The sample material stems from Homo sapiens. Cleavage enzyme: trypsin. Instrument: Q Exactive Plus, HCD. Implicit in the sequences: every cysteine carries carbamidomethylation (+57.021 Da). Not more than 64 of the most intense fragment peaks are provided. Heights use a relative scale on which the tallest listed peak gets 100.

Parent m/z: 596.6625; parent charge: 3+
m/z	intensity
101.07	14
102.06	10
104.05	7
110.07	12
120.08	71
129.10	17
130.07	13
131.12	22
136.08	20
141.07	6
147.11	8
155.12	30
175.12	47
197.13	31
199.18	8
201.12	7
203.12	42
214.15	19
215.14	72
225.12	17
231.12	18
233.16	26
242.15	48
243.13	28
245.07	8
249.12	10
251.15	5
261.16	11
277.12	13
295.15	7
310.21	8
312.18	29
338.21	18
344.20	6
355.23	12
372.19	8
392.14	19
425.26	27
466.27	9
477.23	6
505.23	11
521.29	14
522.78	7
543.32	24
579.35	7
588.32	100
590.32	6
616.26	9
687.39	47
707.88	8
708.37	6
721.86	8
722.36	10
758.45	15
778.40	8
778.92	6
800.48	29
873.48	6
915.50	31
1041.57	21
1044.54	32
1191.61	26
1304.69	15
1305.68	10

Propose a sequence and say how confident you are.
- ELLQLFEDLVYLHR, 99%

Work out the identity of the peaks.
101.07 = Imm-Q; 102.06 = a1; 110.07 = Imm-H; 120.08 = Imm-F; 136.08 = Imm-Y; 175.12 = y1; 214.15 = int(LQ-CO); 215.14 = a2; 225.12 = b2-H2O; 233.16 = int(LF-CO); 242.15 = int(LQ); 243.13 = b2; 245.07 = int(ED); 249.12 = int(FE-CO); 251.15 = int(LH); 261.16 = int(LF); 277.12 = int(FE); 295.15 = y2-NH3; 312.18 = y2; 338.21 = b3-H2O; 344.20 = y5++; 355.23 = int(LLQ); 392.14 = int(FED); 425.26 = y3; 466.27 = b4-H2O; 505.23 = int(LFED); 522.78 = y8++; 579.35 = b5-H2O; 588.32 = y4; 687.39 = y5; 707.88 = y11-H2O++; 708.37 = y11-NH3++; 800.48 = y6; 873.48 = b7; 915.50 = y7; 1044.54 = y8; 1191.61 = y9; 1304.69 = y10

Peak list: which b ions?
b2 and b7.

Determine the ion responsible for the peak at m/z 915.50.
Peak m/z 915.50 -> y7: the last 7 residues (DLVYLHR), charge 1+.